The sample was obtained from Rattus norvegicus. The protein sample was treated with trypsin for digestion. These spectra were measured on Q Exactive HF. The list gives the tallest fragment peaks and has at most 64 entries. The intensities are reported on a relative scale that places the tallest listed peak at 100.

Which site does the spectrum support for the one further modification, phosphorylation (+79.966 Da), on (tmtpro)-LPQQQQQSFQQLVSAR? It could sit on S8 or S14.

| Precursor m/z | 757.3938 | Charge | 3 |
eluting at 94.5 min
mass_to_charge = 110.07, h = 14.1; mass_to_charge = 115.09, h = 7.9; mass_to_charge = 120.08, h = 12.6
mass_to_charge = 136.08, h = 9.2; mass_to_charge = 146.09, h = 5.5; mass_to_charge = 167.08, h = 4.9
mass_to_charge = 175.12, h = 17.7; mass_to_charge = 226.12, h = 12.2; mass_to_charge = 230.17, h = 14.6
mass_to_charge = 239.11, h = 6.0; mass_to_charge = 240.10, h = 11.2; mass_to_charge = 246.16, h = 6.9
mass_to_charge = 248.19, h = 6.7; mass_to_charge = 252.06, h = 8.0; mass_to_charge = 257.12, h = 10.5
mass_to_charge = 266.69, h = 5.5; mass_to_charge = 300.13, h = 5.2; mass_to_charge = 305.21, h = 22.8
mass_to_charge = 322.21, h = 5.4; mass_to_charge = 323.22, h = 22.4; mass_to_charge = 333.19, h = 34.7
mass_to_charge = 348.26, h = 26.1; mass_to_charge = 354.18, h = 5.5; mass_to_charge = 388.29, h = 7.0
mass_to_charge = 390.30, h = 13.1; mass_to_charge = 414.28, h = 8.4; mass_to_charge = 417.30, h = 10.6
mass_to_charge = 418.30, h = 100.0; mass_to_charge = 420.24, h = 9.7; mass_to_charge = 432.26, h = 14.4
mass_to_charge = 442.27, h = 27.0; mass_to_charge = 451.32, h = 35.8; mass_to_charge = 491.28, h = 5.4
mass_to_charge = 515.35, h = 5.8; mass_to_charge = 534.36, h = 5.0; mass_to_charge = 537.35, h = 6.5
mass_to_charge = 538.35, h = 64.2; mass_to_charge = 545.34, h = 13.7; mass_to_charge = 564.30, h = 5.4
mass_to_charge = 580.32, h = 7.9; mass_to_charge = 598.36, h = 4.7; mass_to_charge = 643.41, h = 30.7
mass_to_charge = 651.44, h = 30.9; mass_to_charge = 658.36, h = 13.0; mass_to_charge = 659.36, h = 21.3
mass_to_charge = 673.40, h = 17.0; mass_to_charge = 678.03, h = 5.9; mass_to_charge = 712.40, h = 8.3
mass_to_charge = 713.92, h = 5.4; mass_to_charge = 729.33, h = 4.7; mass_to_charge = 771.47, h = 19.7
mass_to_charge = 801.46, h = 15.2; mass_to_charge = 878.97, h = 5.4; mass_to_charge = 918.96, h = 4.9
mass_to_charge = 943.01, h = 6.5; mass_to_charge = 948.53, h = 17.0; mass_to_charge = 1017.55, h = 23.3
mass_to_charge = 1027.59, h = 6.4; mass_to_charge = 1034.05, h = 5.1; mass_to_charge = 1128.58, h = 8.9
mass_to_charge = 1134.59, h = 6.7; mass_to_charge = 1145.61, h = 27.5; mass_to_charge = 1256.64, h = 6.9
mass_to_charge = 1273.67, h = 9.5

The modification is assigned to S8: (tmtpro)-LPQQQQQS(ph)FQQLVSAR. The modification must be on S8, not on S14, to fit y3 at 333.19, y6 at 673.40 and y8 at 948.53.

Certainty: very high, 99%
Marked peaks: y1 = 175.12; y2 = 246.16; y3 = 333.19; y4 = 432.26; y5 = 545.34; y6 = 673.40; y7 = 801.46; y8 = 948.53; b1 = 418.30; b2 = 515.35; b3 = 643.41; b4 = 771.47; b6 = 1027.59; y9-H3PO4 = 1017.55; y10-H3PO4 = 1145.61; y11-H3PO4 = 1273.67; a1 = 390.30; int(PQ) = 226.12; int(QQ) = 257.12; int(PQQ) = 354.18; imm. F = 120.08; whole tag = 305.21